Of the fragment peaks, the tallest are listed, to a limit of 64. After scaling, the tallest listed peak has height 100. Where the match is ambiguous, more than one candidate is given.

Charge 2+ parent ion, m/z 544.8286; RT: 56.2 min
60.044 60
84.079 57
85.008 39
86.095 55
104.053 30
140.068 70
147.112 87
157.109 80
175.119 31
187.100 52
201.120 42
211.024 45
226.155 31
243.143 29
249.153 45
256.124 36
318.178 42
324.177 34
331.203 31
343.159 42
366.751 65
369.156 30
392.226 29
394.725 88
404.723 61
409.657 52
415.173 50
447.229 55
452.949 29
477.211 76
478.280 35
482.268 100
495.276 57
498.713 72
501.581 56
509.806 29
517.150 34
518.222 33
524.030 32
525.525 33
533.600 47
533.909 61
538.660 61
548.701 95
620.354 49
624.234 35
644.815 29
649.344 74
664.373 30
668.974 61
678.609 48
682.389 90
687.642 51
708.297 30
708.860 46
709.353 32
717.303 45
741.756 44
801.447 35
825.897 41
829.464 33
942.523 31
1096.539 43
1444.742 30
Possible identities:
#1 RLPDVTFLK: 90%
Calculated monoisotopic mass: 1087.6390 Da; Share of listed intensity explained: 17%; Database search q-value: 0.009; Precursor neutral mass: 1087.643 Da; Order not fixed by the main ion series: R1-D4, V5-T6
Labelled peaks:
mz,ion
84.079,immonium K-NH3
86.095,immonium L/I
147.112,y1
482.268,b4
664.373,b6-H2O
682.389,b6
801.447,y7-H2O
829.464,b7
942.523,b8

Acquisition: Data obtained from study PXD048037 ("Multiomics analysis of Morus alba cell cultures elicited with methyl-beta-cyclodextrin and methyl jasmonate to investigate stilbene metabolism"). Sample source (organism): Morus alba. Conditions of this sample: material: suspension culture cells; extract: total protein, phenol extraction, tryptic digest. Peptides were produced with trypsin as the protease. Measured on 6550 iFunnel Q-TOF LC/MS (CID).